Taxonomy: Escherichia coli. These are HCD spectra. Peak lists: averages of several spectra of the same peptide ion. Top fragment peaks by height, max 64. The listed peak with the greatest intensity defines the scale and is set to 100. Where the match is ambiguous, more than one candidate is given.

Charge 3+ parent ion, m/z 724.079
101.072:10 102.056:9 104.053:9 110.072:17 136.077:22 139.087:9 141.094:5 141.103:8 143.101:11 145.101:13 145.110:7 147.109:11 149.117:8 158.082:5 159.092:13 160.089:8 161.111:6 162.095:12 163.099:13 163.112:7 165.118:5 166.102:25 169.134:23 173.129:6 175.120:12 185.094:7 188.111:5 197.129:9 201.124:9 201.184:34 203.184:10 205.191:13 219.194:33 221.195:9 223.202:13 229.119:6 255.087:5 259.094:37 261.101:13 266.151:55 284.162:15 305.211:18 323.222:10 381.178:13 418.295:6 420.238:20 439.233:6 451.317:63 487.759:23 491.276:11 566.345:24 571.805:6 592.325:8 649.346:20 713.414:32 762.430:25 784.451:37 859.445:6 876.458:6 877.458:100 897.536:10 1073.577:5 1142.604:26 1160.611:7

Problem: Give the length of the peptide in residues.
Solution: 15 amino acid residues.

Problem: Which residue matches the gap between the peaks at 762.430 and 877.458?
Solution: Gap 115.028: aspartate (D), residue mass 115.027.

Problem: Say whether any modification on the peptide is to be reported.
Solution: Yes, modified as follows: an iTRAQ 8-plex tag on the N-terminus and an iTRAQ 8-plex tag on K15.

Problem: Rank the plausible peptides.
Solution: (itraq8)-DATGIDPVSLIAFDK(itraq8)
Probability correct: 0.99
Close rivals: none

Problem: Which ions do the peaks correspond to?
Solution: 451.317 -> y1, 566.345 -> y2, 713.414 -> y3, 784.451 -> y4, 897.536 -> y5, 420.238 -> b1, 491.276 -> b2, 592.325 -> b3, 649.346 -> b4, 762.430 -> b5, 877.458 -> b6, 1073.577 -> b8, 1160.611 -> b9, 859.445 -> b6-H2O, 1142.604 -> b9-H2O, 266.151 -> int(PVS-H2O), 284.162 -> int(PVS), 305.211 -> intact tag

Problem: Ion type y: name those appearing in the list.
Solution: y1, y2, y3, y4 and y5.